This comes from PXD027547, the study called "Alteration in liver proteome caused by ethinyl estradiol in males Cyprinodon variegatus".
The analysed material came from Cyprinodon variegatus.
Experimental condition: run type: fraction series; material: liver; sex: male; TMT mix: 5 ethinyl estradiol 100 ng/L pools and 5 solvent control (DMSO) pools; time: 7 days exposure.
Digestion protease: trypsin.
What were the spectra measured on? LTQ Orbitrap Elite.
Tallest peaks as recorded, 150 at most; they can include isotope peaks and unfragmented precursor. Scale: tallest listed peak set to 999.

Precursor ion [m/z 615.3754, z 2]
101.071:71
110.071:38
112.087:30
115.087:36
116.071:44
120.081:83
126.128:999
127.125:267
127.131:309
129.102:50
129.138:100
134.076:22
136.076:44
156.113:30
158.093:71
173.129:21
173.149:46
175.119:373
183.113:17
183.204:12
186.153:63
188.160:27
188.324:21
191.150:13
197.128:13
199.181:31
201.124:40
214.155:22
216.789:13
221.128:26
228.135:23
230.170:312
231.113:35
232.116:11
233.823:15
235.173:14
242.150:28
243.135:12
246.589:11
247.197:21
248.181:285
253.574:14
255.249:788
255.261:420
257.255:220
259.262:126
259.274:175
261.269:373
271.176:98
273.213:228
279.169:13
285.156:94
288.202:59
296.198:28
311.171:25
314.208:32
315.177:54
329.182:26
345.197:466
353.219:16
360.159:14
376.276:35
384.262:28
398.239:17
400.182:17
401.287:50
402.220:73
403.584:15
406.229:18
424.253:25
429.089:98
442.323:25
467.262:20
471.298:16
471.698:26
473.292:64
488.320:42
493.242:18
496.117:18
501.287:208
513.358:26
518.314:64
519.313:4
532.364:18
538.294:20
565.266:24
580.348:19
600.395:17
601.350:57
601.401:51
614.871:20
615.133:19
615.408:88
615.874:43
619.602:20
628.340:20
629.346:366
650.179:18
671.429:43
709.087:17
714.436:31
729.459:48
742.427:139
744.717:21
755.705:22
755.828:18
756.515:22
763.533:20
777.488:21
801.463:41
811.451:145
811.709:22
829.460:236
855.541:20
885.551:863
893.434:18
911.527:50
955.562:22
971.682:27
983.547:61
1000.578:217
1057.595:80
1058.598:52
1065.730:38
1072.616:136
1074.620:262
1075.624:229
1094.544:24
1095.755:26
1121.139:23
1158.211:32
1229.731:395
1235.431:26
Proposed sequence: [TMT6plex]-N[Deamidated]GVQLSLLR (99%)
Formula: C51[13C]4H97N14[15N]O16
Theoretical neutral mass: 1228.7342 Da
Precursor error: +1.6 ppm
Explained intensity: 48%
From protein: Carboxypeptidase A1 (A0A3Q2CNH8)
Protein positions: 33-41
Organism: Cyprinodon variegatus
Observed mass: 1228.736 Da
Stretches of unproven order: none
Fragment assignments: 101.07 is imm. Q, 112.09 is imm. R-NH3, 126.13 is reporter ion, 127.13 is reporter ion, 127.13 is reporter ion, 129.14 is reporter ion, 158.09 is y1-NH3+, 175.12 is y1+, 230.17 is intact tag, 271.18 is y2-NH3+, 285.16 is internal GVQ, 288.20 is y2+, 296.20 is internal LSL-H2O, 311.17 is internal QLS-H2O, 314.21 is internal LSL, 329.18 is internal QLS, 345.20 is b1+, 384.26 is y3-NH3+, 398.24 is internal GVQL, 401.29 is y3+, 402.22 is b2+, 473.29 is a3+, 488.32 is y4+, 501.29 is b3+, 601.35 is a4+, 601.40 is y5+, 629.35 is b4+, 714.44 is a5+, 729.46 is y6+, 742.43 is b5+, 801.46 is a6+, 811.45 is b6-H2O+, 829.46 is b6+, 885.55 is y8+